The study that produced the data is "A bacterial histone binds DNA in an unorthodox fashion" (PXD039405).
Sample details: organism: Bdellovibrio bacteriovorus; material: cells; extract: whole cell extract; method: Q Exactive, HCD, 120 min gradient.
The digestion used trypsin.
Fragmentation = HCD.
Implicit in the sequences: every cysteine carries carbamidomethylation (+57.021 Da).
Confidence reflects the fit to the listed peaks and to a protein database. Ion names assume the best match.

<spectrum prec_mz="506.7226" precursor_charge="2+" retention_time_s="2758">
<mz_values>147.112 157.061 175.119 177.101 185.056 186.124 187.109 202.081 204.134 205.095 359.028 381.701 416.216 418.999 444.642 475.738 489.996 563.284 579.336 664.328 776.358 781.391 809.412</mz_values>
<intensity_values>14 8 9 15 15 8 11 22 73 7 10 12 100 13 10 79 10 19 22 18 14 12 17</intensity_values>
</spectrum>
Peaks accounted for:
147.112 y1
204.134 y2
416.216 y4
563.284 y5
664.328 y6
202.081 b2
186.124 y2-H2O
187.109 y2-NH3
185.056 b2-NH3
Proposed sequence: SNM(ox)TFPDGK
Posterior probability: 99%
Calculated mass: 1011.4331 Da; Mass error: -2.5 ppm; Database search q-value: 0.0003; Protein match: CUB domain-containing protein (Bd1247, Q6MNK4); Residues: 190-198; Neutral mass: 1011.431 Da